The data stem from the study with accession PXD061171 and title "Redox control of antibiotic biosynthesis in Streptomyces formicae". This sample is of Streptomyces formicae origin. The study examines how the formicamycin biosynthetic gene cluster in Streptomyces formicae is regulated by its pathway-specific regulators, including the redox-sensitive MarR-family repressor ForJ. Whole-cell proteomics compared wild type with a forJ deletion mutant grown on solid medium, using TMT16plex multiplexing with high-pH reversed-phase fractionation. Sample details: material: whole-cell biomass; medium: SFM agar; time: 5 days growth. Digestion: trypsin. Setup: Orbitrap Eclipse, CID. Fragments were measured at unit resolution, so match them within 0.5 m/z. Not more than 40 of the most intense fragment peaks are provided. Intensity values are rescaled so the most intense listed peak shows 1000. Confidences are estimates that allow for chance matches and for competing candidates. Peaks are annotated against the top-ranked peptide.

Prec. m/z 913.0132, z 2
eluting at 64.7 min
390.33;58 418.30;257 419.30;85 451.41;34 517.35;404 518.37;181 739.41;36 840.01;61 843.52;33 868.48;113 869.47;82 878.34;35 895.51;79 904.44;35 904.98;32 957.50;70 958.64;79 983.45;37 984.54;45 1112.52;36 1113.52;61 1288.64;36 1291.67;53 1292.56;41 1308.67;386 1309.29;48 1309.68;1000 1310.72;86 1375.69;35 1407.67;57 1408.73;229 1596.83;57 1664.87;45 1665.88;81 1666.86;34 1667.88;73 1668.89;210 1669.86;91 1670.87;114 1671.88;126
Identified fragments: b2 at 517.35, y9 at 1308.67, b1 at 418.30, b2 13C at 518.37, y5 at 868.48, b1 13C at 419.30, b6 at 957.50, a1 at 390.33, y10 at 1407.67, y9-NH3 at 1291.67, y9-NH3 13C at 1292.56, y6 at 983.45, y4 at 739.41, y7 at 1112.52, y1 at 451.41
Suggested sequence: [TMTpro]-LVPVEDENSSK[TMTpro] [99%]
Molecular formula: C67[13C]14H135N15[15N]4O27; Calculated monoisotopic mass: 1824.0126 Da; Bonds covered: 7 of 10; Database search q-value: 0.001; Measured neutral mass: 1824.012 Da; Specificity: one end was not made by the enzyme; Order not fixed by the main ion series: P3-V4, N8-S10